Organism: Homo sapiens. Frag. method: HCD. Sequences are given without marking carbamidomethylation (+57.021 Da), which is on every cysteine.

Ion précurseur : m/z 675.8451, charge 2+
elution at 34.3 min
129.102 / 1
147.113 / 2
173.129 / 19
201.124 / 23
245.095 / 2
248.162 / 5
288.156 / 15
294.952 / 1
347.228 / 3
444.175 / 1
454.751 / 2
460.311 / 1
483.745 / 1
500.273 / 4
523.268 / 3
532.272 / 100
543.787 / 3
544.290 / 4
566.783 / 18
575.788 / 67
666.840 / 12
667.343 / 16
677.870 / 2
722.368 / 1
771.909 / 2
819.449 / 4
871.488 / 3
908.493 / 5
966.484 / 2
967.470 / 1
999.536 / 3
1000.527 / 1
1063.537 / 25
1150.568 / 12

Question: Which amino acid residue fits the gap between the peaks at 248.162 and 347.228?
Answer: A difference of 99.066 is observed; it matches valine (V), residue mass 99.068.

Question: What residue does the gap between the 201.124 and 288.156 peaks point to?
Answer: The observed gap, 87.032, agrees with the residue mass of serine (S), 87.032.

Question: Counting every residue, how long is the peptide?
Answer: 12 residues in total.

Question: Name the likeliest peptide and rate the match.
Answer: SLSPM[Oxidation]TEEIVTK
Reliability: 99%

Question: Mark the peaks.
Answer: y(1) at 147.113, y(2) at 248.162, y(3) at 347.228, y(4) at 460.311, y(7) at 819.449, y(8) at 966.484, y(8)^2 at 483.745, y(9) at 1063.537, y(9)^2 at 532.272, y(10) at 1150.568, y(10)^2 at 575.788, b(2) at 201.124, b(3) at 288.156, y(1)-H2O at 129.102, y(9)-CH4SO at 999.536, y(9)-CH4SO^2 at 500.273, y(9)-H2O^2 at 523.268, y(10)-CH4SO^2 at 543.787, y(10)-H2O^2 at 566.783, a(2) at 173.129, parent-H2O^2 at 666.840, internal PM[Oxidation] at 245.095, parent-H2O^2+i at 667.343

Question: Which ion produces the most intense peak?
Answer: It is y(9)^2 at m/z 532.272: the last 9 residues (PMTEEIVTK), charge 2+.

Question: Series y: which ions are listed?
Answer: y1, y2, y3, y4, y7, y8, y9 and y10.

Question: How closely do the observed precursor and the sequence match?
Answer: Theoretical m/z = 675.8447, thus error = +0.6 ppm.

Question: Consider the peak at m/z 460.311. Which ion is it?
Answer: m/z 460.311 corresponds to y(4), i.e. the last 4 residues (IVTK), charge 1+.